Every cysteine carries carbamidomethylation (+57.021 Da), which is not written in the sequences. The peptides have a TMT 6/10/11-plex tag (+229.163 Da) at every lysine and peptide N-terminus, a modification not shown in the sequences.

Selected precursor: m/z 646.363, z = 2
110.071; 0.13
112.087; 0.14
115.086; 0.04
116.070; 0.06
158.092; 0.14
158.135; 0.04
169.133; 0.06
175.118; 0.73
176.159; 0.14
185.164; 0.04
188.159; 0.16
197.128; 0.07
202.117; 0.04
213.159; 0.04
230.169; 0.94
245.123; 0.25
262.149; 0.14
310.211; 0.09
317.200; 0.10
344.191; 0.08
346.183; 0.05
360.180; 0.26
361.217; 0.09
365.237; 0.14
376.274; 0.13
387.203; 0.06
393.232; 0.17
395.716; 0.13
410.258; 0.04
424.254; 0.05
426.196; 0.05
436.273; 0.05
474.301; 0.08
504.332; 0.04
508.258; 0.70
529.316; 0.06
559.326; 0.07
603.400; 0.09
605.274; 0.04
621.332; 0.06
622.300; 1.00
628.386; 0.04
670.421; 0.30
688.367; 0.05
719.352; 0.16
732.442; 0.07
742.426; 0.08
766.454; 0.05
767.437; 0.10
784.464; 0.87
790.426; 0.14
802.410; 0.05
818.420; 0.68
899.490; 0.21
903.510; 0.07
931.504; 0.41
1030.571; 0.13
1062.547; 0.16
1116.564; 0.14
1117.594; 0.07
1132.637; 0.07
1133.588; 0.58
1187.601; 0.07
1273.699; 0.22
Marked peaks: 175.12: y1 +R, 262.15: y2 +S, 361.22: y3 +V, 474.30: y4 +L, 670.42: y6 +PV, 784.46: y7 +N, 899.49: y8 +D, 393.23: b1 +Y, 508.26: b2 +D, 622.30: b3 +N, 719.35: b4 +P, 818.42: b5 +V, 931.50: b6 +L, 1030.57: b7 +V, 1117.59: b8 +S, 158.09: y1-NH3, 245.12: y2-NH3, 344.19: y3-NH3, 766.45: y7-H2O, 767.44: y7-NH3, 605.27: b3-NH3, 365.24: a1, 790.43: a5, 903.51: a6, 169.13: int PV-CO, 185.16: int VL-CO, 197.13: int PV, 213.16: int VL, 310.21: int PVL, 424.25: int NPVL, 426.20: int DNPV, 112.09: R-NH3 immonium, 230.17: intact tag
ID: YDNPVLVSR
Confidence in the match: 99%
Modifications: only the fixed ones; Formula: C55[13C]4H95N14[15N]O17; Explained intensity: 71%; Bonds covered: 8 of 8; Stretches of unproven order: none

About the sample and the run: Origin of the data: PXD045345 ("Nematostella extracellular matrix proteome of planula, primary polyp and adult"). Sample from Nematostella vectensis. Experimental condition: material: decellularized mesoglea (extracellular matrix). The protein sample was treated with trypsin for digestion. Instrument for these spectra: Q Exactive.